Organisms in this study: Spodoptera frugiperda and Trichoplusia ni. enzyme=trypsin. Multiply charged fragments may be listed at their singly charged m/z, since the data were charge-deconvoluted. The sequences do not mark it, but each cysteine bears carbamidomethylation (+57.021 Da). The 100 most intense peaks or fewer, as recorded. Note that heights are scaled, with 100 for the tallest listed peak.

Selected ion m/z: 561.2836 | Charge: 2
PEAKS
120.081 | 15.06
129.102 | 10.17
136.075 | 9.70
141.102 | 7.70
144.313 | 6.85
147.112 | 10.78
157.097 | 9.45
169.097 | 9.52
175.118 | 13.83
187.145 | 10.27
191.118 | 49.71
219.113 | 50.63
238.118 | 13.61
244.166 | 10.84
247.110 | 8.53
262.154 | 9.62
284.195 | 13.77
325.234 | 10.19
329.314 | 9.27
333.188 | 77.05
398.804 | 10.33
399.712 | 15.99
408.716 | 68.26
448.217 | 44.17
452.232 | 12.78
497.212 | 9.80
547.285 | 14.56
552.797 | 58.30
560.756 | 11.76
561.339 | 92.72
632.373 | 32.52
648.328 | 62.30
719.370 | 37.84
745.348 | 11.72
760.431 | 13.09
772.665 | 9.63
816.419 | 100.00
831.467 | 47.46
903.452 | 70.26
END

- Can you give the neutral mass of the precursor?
  The neutral mass is 1120.553 Da, from (m/z − 1.00728) × 2.

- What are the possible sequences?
  AFSPATVN[Deamidated]TGR
Probability correct: 99%

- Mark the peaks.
  175.118 y1 +R | 333.188 y3 +TG | 448.217 y4 +N[Deamidated] | 547.285 y5 +V | 648.328 y6 +T | 719.370 y7 +A | 816.419 y8 +P | 408.716 y8 2+ | 903.452 y9 +S | 452.232 y9 2+ | 219.113 b2 +AF | 399.712 y8-H2O 2+ | 191.118 a2 | 141.102 int PA-CO | 169.097 int PA | 120.081 immonium F

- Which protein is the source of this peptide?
  Protein transport protein Sec61 subunit alpha (LOC118262154, A0A2H1V1C7, Spodoptera frugiperda), residues 195 to 205 (other genes whose proteins hold it: 1).

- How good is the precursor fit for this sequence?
  The calculated m/z is 561.2829, so the error is +1.2 ppm.